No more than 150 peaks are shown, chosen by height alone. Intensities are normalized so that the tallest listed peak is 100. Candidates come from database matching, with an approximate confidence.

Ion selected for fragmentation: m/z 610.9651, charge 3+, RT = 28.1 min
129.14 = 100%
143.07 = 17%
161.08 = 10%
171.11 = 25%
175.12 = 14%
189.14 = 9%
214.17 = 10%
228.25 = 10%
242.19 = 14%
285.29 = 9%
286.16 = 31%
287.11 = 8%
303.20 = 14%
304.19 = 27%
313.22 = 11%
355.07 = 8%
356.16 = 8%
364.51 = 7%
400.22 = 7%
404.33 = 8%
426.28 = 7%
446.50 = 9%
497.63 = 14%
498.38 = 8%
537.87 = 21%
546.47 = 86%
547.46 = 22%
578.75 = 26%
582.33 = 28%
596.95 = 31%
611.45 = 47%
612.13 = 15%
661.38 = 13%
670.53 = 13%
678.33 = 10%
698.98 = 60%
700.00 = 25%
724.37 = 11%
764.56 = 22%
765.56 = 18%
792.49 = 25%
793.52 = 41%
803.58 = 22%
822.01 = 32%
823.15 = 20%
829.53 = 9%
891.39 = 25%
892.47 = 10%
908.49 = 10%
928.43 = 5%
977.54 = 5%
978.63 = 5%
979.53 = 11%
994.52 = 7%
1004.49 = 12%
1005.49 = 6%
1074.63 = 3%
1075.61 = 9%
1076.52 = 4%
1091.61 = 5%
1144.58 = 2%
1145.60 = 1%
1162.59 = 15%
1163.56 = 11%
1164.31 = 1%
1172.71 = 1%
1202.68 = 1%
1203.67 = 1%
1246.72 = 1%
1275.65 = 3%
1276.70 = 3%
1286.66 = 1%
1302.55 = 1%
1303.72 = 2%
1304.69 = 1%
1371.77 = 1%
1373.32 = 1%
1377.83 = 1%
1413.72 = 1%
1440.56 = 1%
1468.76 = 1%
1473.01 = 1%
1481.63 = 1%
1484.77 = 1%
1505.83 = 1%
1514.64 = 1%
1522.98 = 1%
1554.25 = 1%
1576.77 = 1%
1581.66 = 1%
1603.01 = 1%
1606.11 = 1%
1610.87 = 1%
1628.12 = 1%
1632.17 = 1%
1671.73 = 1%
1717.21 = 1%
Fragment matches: 161.08 a2, 171.11 b2-H2O, 175.12 y1, 189.14 b2, 286.16 b3-H2O, 304.19 b3, 364.51 y10+++, 497.63 y9++, 546.47 y10++, 582.33 y16+++, 596.95 y11++, 661.38 y12-H2O++, 670.53 y12++, 698.98 y13++, 764.56 y14++, 792.49 y7-H2O, 793.52 y7-NH3, 822.01 y15++, 977.54 y9-NH3, 994.52 y9, 1074.63 y10-NH3, 1091.61 y10, 1302.55 b13
Peptide call: STDMGFTPPSSPPTRPR (prob. 99%)
PTMs: none | Elemental formula: C78H123N23O26S | Monoisotopic mass: 1829.8730 Da | Precursor error: +0.2 ppm | Species: Mus musculus | Observed mass: 1829.873 Da | Residues whose order the peaks leave open: P9-P13, T14-P16

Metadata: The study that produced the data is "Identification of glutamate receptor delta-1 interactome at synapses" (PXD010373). Sample origin: Mus musculus. Recorded for this sample: strain: Swiss; material: brain synaptic membrane fraction; time: postnatal day 15; extract: immunoprecipitation, on-bead tryptic digest. Protease for the digest: trypsin. Instrument: Orbitrap Fusion Lumos, HCD. MS2 resolution: low (0.5 m/z tolerance).